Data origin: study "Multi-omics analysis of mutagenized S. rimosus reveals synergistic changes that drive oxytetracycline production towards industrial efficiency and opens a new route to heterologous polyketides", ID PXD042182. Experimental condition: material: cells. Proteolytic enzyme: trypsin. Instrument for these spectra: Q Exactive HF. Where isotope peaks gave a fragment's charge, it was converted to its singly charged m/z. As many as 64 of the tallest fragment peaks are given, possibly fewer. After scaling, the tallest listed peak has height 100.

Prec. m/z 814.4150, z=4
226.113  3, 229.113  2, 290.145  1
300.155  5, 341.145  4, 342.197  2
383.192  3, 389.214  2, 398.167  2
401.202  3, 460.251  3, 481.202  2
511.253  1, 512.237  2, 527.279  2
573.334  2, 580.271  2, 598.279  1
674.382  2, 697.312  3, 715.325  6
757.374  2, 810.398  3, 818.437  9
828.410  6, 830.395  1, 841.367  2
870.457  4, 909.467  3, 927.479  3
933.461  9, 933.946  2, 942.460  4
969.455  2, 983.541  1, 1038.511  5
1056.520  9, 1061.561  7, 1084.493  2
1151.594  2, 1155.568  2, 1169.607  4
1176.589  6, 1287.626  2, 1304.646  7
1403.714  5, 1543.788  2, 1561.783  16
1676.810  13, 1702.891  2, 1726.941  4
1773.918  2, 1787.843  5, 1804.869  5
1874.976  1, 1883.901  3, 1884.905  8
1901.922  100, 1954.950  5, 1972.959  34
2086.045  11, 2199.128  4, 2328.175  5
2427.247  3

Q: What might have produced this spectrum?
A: DALTEGGAIVELIAPQDGTVQDKDGSTLAVDR
Probability correct: 0.99

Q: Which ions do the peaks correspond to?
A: y2 at 290.15; y3 at 389.21; y4 at 460.25; y5 at 573.33; y6 at 674.38; y8 at 818.44; y9 at 933.46; y10 at 1061.56; y11 at 1176.59; y12 at 1304.65; y13 at 1403.71; y15 at 1561.78; y16 at 1676.81; y17 at 1804.87; y18 at 1901.92; y19 at 1972.96; y20 at 2086.05; y21 at 2199.13; y22 at 2328.18; y23 at 2427.25; b3 at 300.16; b4 at 401.20; b8 at 715.33; b9 at 828.41; b10 at 927.48; b11 at 1056.52; b12 at 1169.61; y12-NH3 at 1287.63; y16-NH3^2 at 830.40; y17-NH3 at 1787.84; y18-H2O at 1883.90; y18-NH3 at 1884.91; y18-H2O^2 at 942.46; y19-H2O at 1954.95; b4-H2O at 383.19; b5-H2O at 512.24; b8-H2O at 697.31; b9-H2O at 810.40; b10-H2O at 909.47; b11-H2O at 1038.51; b12-H2O at 1151.59; int. PQD at 341.15; int. PQDG at 398.17; int. PQDGTV at 598.28

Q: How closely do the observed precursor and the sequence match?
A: The calculated m/z equals 814.4151; accordingly, the error equals -0.2 ppm.